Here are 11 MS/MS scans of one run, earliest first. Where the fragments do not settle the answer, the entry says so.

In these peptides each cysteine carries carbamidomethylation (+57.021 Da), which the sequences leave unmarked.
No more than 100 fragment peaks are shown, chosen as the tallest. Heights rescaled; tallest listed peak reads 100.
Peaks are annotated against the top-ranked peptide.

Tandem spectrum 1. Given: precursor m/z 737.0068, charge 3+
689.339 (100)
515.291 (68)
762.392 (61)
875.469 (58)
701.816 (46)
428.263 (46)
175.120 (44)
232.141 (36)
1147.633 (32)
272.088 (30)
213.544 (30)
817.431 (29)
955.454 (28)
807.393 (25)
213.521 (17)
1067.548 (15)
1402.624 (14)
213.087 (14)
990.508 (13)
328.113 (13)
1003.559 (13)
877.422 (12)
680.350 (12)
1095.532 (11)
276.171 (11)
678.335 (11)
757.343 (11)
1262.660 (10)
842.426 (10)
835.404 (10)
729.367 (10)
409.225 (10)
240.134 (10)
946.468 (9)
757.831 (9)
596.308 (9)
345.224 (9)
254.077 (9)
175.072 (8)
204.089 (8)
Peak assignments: no assignments
Call: none found

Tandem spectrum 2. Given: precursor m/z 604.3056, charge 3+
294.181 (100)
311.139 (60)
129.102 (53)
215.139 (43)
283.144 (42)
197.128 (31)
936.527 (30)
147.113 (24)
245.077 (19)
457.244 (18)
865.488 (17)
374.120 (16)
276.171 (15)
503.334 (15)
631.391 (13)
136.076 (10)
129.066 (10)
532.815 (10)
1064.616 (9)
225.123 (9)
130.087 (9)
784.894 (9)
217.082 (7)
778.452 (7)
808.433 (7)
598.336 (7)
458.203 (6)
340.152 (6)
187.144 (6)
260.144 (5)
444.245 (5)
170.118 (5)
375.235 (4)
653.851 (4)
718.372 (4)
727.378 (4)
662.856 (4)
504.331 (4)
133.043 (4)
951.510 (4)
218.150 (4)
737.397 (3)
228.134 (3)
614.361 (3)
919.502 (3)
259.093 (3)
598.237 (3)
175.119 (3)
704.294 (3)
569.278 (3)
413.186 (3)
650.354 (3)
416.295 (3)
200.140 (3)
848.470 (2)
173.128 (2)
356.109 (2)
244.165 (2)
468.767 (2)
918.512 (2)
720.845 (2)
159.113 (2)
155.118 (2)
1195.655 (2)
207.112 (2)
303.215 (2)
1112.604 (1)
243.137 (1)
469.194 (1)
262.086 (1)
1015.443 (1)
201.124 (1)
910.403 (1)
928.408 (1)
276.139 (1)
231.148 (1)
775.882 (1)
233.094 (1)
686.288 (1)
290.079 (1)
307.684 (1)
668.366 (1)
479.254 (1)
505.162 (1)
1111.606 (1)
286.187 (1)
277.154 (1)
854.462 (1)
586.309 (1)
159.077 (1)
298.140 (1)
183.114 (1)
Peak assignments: {"y_1-H2O": 129.102, "y_1-NH3": 130.087, "y_1": 147.113, "y_3-NH3²⁺": 200.140, "a_2": 215.139, "b_2-H2O": 225.123, "b_2": 243.137, "y_2-NH3": 286.187, "y_2": 303.215, "y_5-NH3²⁺": 307.684, "b_3-H2O": 340.152, "int(DEE-H2O)": 356.109, "int(DEE)": 374.120, "y_3": 416.295, "y_8²⁺": 468.767, "b_4-H2O": 469.194, "y_4": 503.334, "int(DEEM)": 505.162, "y_9²⁺": 532.815, "b_5-H2O": 598.237, "y_10²⁺": 598.336, "y_5-NH3": 614.361, "y_5": 631.391, "y_11-H2O²⁺": 653.851, "y_11²⁺": 662.856, "y_12-H2O²⁺": 718.372, "y_12²⁺": 727.378, "y_13-H2O²⁺": 775.882, "y_6": 778.452, "y_13²⁺": 784.894, "y_7-NH3": 848.470, "y_7": 865.488, "y_8-H2O": 918.512, "y_8-NH3": 919.502, "b_8-H2O": 928.408, "y_8": 936.527, "b_9-H2O": 1015.443, "y_9": 1064.616, "y_10": 1195.655}
Call: EIDEEMKASFQSLRK (75%)

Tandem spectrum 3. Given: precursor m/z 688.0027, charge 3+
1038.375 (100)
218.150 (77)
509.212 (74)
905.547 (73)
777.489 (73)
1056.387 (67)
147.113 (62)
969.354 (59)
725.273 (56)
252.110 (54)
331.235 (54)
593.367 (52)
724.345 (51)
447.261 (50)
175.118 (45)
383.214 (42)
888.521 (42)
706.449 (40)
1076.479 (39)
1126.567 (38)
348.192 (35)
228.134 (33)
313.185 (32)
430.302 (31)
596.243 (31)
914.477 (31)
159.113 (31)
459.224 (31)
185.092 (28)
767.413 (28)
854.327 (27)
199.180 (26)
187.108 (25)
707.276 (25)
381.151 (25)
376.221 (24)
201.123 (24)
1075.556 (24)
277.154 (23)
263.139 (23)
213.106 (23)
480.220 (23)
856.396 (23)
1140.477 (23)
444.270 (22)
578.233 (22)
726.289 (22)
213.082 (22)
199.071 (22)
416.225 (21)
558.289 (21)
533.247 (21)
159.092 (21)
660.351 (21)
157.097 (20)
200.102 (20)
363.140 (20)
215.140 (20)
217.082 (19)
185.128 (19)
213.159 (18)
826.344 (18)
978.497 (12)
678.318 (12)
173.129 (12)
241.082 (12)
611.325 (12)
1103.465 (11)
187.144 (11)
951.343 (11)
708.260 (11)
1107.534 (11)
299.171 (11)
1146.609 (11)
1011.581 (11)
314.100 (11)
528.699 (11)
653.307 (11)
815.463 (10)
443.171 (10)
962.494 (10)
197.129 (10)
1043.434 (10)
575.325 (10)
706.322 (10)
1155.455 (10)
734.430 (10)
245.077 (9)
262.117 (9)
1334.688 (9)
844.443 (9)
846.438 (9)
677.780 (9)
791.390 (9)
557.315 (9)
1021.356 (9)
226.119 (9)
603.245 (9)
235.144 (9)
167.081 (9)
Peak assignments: {"y_1": 147.113, "int(SV-CO)": 159.113, "int(AL)": 185.128, "int(SV)": 187.108, "int(SE-H2O)": 199.071, "int(QA)": 200.102, "y_2-NH3": 201.123, "int(VI)": 213.159, "int(SE)": 217.082, "y_2": 218.150, "int(VQ)": 228.134, "int(YV-CO)": 235.144, "int(ED)": 245.077, "b_2": 252.110, "int(YV)": 263.139, "int(LY)": 277.154, "int(VQA)": 299.171, "int(QAL)": 313.185, "y_3": 331.235, "int(ALY)": 348.192, "int(LYV)": 376.221, "b_3": 381.151, "y_4": 430.302, "int(ALYV)": 447.261, "b_4": 509.212, "b_9²⁺": 528.699, "b_10²⁺": 578.233, "y_5": 593.367, "b_5": 596.243, "b_12²⁺": 677.780, "y_6": 706.449, "b_6-H2O": 707.276, "b_6-NH3": 708.260, "y_7": 777.489, "b_7": 854.327, "y_8-NH3": 888.521, "y_8": 905.547, "b_8-H2O": 951.343, "b_8": 969.354, "b_9-H2O": 1038.375, "b_9": 1056.387, "b_10": 1155.455}
Call: HNEQSEEDSVQALYVIAK selected as M+2 (99%)
Mods: none; Chemical formula: C88H138N24O33; Explained intensity: 57%; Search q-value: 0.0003; Protein's organism: Dreissena polymorpha

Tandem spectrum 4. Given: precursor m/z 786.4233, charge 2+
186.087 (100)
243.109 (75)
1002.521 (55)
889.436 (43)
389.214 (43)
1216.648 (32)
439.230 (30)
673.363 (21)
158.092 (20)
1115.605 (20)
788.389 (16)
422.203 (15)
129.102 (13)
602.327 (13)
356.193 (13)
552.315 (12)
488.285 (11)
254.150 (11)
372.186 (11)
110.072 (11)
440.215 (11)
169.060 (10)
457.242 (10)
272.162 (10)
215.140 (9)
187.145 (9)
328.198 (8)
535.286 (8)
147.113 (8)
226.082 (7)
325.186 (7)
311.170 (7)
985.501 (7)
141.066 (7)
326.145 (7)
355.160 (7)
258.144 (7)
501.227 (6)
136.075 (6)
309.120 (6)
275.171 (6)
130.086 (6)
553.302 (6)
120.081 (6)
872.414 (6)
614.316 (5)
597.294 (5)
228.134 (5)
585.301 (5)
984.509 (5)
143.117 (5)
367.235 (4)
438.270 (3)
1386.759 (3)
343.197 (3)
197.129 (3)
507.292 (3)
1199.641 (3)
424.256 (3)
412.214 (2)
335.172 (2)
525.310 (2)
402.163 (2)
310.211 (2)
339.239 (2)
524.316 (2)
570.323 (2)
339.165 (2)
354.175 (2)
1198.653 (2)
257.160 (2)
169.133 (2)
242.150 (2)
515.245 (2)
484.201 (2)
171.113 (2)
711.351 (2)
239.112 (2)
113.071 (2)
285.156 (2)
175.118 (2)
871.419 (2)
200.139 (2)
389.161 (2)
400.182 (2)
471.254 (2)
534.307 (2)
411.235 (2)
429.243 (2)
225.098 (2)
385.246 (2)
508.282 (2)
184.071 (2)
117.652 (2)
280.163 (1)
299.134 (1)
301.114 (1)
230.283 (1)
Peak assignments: no assignments
Call: unidentified

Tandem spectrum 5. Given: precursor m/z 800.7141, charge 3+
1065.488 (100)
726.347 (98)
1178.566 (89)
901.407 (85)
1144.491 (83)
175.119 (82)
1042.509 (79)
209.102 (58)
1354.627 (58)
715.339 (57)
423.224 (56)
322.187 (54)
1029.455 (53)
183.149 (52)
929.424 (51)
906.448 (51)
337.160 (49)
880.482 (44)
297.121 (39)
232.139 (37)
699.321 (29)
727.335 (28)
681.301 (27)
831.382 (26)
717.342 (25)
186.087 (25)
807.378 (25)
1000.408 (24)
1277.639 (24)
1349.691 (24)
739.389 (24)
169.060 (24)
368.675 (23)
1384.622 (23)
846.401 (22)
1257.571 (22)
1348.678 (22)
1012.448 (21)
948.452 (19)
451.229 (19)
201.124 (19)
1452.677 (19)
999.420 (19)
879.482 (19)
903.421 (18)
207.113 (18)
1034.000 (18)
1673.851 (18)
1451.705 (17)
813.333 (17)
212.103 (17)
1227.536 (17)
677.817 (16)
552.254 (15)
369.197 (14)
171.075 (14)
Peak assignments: {"y_1": 175.119, "int(QG)": 186.087, "b_2": 209.102, "y_2": 322.187, "b_3": 337.160, "int(PPID)": 423.224, "y_3": 451.229, "b_5": 552.254, "y_11²⁺": 677.817, "b_6-H2O": 681.301, "b_6": 699.321, "y_5": 715.339, "y_12-H2O²⁺": 717.342, "y_12²⁺": 726.347, "b_7": 846.401, "y_7": 901.407, "b_8-H2O": 929.424, "y_8-NH3": 1012.448, "y_8": 1029.455, "y_9": 1144.491, "y_10": 1257.571, "y_11": 1354.627}
Call: AHQQSFFTPPIDQGETYEFR selected as M+2 (99%)
Mods: none; Chemical formula: C109H152N28O34; Explained intensity: 50%; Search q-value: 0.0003

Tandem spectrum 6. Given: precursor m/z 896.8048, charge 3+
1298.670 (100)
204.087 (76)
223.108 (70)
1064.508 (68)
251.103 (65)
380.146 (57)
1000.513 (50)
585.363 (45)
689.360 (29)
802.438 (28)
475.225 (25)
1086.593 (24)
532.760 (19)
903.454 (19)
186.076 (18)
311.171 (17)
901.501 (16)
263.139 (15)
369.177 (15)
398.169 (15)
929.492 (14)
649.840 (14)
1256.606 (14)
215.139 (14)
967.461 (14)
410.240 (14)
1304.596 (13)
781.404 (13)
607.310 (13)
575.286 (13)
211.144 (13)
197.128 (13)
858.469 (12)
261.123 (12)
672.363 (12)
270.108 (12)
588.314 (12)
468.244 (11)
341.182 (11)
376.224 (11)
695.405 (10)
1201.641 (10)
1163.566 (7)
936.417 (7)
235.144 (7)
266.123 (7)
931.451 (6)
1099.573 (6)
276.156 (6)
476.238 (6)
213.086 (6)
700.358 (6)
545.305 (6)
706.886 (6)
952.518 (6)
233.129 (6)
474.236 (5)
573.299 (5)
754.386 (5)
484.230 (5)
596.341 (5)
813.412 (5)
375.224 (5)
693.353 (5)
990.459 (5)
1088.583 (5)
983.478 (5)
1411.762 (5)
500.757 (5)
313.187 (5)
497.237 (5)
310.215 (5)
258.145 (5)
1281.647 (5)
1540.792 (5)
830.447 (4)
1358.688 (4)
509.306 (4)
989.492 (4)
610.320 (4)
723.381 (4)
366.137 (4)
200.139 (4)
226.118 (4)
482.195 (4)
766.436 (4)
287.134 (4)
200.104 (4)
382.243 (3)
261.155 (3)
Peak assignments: {"a_2": 233.129, "b_2": 261.123, "y_2": 261.155, "b_4": 474.236, "y_8-H2O²⁺": 475.225, "y_8²⁺": 484.230, "y_9-CH4SO²⁺": 500.757, "y_9²⁺": 532.760, "a_5": 545.305, "b_5": 573.299, "b_6": 672.363, "y_8-CH4SO": 903.454, "b_8": 929.492, "y_8": 967.461, "y_9-CH4SO": 1000.513, "y_9": 1064.508, "y_10-CH4SO": 1099.573, "y_10": 1163.566}
Call: YPVNVVWAKPDGVVVPPEYM[Oxidation]GLNK selected as M+1 (75%)

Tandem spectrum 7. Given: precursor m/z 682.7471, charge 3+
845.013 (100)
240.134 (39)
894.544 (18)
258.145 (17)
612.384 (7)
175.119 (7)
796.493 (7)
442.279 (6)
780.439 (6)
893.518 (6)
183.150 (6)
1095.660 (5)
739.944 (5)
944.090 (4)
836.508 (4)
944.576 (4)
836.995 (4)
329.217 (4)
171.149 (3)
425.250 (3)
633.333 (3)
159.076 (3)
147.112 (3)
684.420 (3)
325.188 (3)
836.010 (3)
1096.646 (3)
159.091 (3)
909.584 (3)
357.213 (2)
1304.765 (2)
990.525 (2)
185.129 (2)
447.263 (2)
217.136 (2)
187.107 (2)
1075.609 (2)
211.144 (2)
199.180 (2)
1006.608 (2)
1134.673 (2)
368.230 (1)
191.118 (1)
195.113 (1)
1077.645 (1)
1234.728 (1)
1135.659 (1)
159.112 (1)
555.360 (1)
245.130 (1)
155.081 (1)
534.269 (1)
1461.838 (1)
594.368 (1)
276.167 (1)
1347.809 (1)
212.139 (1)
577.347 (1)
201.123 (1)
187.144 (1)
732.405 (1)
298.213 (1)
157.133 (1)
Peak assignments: {"int(GP)": 155.081, "int(IA-CO)": 157.133, "b_2": 159.076, "int(SV-CO)": 159.112, "y_1": 175.119, "int(PI-CO)": 183.150, "int(IA)": 185.129, "int(SV)": 187.107, "int(PI)": 211.144, "b_3-H2O": 240.134, "b_3": 258.145, "int(IIA)": 298.213, "int(PIN)": 325.188, "a_4": 329.217, "b_4": 357.213, "y_3-NH3": 368.230, "y_4-NH3": 425.250, "y_4": 442.279, "y_5": 555.360, "int(PINLR)": 594.368, "y_6": 612.384, "y_14²⁺": 739.944, "y_16-H2O²⁺": 836.010, "y_16-NH3²⁺": 836.508, "y_16²⁺": 845.013, "y_17²⁺": 894.544, "y_9": 909.584, "y_18²⁺": 944.090, "y_11-H2O": 1077.645, "y_11": 1095.660, "y_12-NH3": 1234.728, "y_13-NH3": 1347.809, "y_14-NH3": 1461.838}
Call: ASVVPINLRGEIIAGLGPLR selected as M+1 (99%)
Mods: none; Chemical formula: C92H161N27O25; Explained intensity: 78%; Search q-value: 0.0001; Protein's organism: Dreissena polymorpha

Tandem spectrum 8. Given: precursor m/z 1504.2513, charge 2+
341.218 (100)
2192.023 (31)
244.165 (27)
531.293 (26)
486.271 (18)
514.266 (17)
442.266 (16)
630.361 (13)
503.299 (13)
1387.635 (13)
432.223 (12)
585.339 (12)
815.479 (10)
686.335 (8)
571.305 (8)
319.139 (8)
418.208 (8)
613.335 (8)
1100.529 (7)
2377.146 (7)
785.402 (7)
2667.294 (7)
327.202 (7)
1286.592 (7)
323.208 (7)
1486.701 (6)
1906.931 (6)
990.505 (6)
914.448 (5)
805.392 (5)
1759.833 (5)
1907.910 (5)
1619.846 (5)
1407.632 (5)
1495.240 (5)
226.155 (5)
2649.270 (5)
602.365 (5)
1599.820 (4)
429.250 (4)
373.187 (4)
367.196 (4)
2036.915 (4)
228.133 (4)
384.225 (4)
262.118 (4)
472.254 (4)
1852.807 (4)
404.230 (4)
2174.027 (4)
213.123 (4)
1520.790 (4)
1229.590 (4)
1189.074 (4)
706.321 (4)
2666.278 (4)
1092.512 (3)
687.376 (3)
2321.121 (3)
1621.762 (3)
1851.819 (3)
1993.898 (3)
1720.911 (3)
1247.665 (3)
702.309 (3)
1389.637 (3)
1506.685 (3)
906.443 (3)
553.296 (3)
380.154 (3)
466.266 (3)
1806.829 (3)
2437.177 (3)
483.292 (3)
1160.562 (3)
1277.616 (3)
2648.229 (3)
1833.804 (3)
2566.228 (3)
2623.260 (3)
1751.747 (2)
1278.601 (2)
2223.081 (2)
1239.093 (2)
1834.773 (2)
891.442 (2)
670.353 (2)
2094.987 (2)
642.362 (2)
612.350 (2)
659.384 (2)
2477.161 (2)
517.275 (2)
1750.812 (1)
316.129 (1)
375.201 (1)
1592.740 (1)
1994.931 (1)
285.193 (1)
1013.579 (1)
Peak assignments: {"y_2-H2O": 226.155, "int(NL)": 228.133, "y_2": 244.165, "int(FN)": 262.118, "int(VGK)": 285.193, "int(EW)": 316.129, "int(GFN)": 319.139, "y_3-H2O": 323.208, "int(NLV)": 327.202, "y_3": 341.218, "int(CLV)": 373.187, "int(FNL)": 375.201, "int(NLVG)": 384.225, "b_4": 418.208, "int(GFNL)": 432.223, "y_4": 442.266, "a_5": 503.299, "b_5-NH3": 514.266, "b_5": 531.293, "y_5-H2O": 553.296, "y_5": 571.305, "a_6": 602.365, "b_6-H2O": 612.350, "b_6-NH3": 613.335, "b_6": 630.361, "a_7": 659.384, "b_7-NH3": 670.353, "y_6": 686.335, "b_7": 687.376, "int(PTSFCL)": 706.321, "y_7": 785.402, "b_8": 815.479, "y_8": 914.448, "b_10": 1013.579, "y_9": 1100.529, "y_20²⁺": 1160.562, "y_21²⁺": 1189.074, "b_12": 1247.665, "y_11": 1286.592, "y_12": 1387.635, "y_13": 1486.701, "parent-NH3²⁺": 1495.240, "b_14": 1520.790, "b_15": 1619.846, "b_16": 1720.911, "y_15": 1759.833, "y_17": 1993.898, "y_18": 2094.987, "y_19-H2O": 2174.027, "y_19": 2192.023, "y_21": 2377.146, "b_24-NH3": 2649.270, "b_24": 2666.278, "b_24 M+1": 2667.294}
Call: VGFNLVGKPTSFCLVTGEWEVDETPPK selected as M+1 (99%)
Mods: only the fixed ones; Chemical formula: C137H208N32O42S; Explained intensity: 74%; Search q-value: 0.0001; Protein's organism: Dreissena polymorpha

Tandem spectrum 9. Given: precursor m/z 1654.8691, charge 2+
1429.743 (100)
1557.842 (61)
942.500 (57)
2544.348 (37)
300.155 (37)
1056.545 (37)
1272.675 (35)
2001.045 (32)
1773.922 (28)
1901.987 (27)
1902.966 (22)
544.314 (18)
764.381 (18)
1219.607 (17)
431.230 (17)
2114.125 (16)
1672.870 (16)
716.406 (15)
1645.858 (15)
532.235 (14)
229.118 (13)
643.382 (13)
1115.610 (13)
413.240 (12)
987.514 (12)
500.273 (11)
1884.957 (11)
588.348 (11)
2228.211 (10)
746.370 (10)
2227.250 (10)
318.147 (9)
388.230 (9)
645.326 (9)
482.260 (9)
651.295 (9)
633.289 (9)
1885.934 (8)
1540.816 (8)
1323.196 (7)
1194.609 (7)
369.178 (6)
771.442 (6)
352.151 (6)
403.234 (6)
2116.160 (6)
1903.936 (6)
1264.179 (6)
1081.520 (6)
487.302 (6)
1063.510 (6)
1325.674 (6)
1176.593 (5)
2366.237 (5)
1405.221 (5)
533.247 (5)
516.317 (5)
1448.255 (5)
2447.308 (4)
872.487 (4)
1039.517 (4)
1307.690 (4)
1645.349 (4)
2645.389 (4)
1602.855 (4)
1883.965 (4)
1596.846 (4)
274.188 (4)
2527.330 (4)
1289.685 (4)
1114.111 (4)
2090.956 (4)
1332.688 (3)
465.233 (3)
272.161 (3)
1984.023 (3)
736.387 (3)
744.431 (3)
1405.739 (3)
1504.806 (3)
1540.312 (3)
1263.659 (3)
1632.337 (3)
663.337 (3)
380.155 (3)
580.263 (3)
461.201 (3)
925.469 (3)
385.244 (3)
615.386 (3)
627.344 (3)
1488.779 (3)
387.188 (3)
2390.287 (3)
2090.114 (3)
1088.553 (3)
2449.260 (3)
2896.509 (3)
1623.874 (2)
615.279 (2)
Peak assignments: {"b_2": 229.118, "a_3": 272.161, "y_2": 274.188, "b_3": 300.155, "int(PGY)": 318.147, "int(SYT)": 352.151, "a_4": 385.244, "y_3": 388.230, "b_4": 413.240, "int(PGYL)": 431.230, "int(LSYT)": 465.233, "b_5-H2O": 482.260, "y_4": 487.302, "b_5": 500.273, "int(PGYLI)": 544.314, "y_5": 588.348, "int(PGYLIV)": 643.382, "b_6-H2O": 645.326, "b_6": 663.337, "y_6": 716.406, "a_7": 736.387, "b_7-H2O": 746.370, "b_7": 764.381, "y_8-NH3": 925.469, "y_8": 942.500, "y_9-NH3": 1039.517, "y_9": 1056.545, "b_10-H2O": 1063.510, "b_10": 1081.520, "y_19²⁺": 1114.111, "b_11-H2O": 1176.593, "b_11": 1194.609, "y_10": 1219.607, "y_22-H2O²⁺": 1263.659, "y_22-NH3²⁺": 1264.179, "y_22²⁺": 1272.675, "b_12-H2O": 1289.685, "b_12": 1307.690, "y_23²⁺": 1323.196, "y_11": 1332.688, "y_12": 1429.743, "y_25²⁺": 1448.255, "y_26²⁺": 1504.806, "y_27²⁺": 1540.312, "y_13-NH3": 1540.816, "y_13": 1557.842, "y_28²⁺": 1596.846, "parent-H2O²⁺": 1645.349, "parent-NH3²⁺": 1645.858, "y_14": 1672.870, "y_15": 1773.922, "y_16-H2O": 1883.965, "y_16-NH3": 1884.957, "y_16": 1901.987, "y_17-NH3": 1984.023, "y_17": 2001.045, "y_18": 2114.125, "b_21": 2366.237, "y_20": 2390.287, "y_21": 2447.308, "y_22-NH3": 2527.330, "y_22": 2544.348, "y_23": 2645.389}
Call: DIALSYTPGYLIVQTDKPLYNPEQTVNVR selected as M+1 (99%)
Mods: none; Chemical formula: C150H235N37O47; Explained intensity: 80%; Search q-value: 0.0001; Protein's organism: Dreissena polymorpha

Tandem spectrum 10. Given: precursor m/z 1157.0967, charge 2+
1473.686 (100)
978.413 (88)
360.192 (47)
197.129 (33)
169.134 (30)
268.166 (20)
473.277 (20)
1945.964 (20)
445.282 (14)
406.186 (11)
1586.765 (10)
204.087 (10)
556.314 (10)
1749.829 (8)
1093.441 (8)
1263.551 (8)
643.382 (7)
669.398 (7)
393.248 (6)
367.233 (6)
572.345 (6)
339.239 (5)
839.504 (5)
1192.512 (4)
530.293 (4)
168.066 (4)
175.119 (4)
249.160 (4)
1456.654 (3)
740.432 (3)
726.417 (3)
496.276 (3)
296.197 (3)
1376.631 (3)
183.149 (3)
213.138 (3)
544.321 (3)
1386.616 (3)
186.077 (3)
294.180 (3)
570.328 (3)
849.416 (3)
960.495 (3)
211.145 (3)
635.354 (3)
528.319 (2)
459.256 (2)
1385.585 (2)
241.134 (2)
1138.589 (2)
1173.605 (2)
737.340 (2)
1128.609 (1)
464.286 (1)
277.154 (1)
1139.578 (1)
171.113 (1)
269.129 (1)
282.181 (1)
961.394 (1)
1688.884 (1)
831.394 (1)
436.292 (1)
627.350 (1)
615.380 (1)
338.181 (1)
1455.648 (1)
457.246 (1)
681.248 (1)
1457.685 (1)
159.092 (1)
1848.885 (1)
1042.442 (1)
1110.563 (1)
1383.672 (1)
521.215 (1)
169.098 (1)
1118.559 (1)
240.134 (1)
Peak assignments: {"int(AP)": 169.098, "int(PV-CO)": 169.134, "b_2": 171.113, "y_1": 175.119, "int(IP-CO)": 183.149, "int(PV)": 197.129, "int(IP)": 211.145, "int(YI-CO)": 249.160, "b_3": 268.166, "int(YI)": 277.154, "int(PIA)": 282.181, "int(PVP)": 294.180, "int(VPV)": 296.197, "a_4": 339.239, "int(PVY)": 360.192, "b_4": 367.233, "int(PVPV)": 393.248, "y_3": 406.186, "a_5": 436.292, "b_5": 464.286, "int(PVYI)": 473.277, "int(PIAVD)": 496.276, "y_4": 521.215, "int(PVPVY)": 556.314, "int(PVYIP)": 570.328, "int(PVPVYI)": 669.398, "y_5": 681.248, "b_7": 726.417, "y_13²⁺": 737.340, "b_8": 839.504, "y_8-NH3": 961.394, "y_8": 978.413, "y_9": 1093.441, "y_10": 1192.512, "y_11": 1263.551, "y_12": 1376.631, "y_13-NH3": 1456.654, "y_13": 1473.686, "y_14": 1586.765, "y_15": 1749.829, "y_16": 1848.885, "y_17": 1945.964}
Call: VAPVPVYIPIAVDPTVCDACR selected as M+1 (99%)
Mods: only the fixed ones; Chemical formula: C103H166N26O30S2; Explained intensity: 83%; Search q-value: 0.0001; Protein's organism: Dreissena polymorpha

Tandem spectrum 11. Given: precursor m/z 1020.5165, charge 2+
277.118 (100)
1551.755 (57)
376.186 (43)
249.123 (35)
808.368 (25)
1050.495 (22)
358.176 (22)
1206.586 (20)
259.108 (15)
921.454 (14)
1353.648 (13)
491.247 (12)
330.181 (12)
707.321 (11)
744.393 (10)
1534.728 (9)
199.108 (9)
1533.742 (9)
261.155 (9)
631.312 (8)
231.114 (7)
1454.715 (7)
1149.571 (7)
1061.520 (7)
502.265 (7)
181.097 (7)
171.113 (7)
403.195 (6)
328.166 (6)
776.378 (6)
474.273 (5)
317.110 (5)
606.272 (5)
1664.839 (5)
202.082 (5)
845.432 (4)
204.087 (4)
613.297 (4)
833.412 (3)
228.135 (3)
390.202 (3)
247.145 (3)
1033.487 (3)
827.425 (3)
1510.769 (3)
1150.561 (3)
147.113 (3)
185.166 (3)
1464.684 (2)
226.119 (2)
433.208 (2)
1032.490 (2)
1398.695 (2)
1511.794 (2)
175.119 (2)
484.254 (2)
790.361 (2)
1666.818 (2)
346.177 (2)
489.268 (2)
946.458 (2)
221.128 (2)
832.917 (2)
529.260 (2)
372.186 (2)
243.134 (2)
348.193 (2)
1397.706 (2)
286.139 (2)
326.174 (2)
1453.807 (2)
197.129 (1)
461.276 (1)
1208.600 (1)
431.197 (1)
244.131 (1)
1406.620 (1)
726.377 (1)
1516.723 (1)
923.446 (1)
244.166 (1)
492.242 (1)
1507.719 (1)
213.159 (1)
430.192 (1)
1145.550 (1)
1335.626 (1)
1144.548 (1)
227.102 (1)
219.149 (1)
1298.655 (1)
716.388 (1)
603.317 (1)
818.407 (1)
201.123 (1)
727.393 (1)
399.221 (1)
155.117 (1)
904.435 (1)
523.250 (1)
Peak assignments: no assignments
Call: no peptide assigned

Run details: Biological source: Dreissena polymorpha. Enzymatic digestion was performed using trypsin. Run on Q Exactive HF.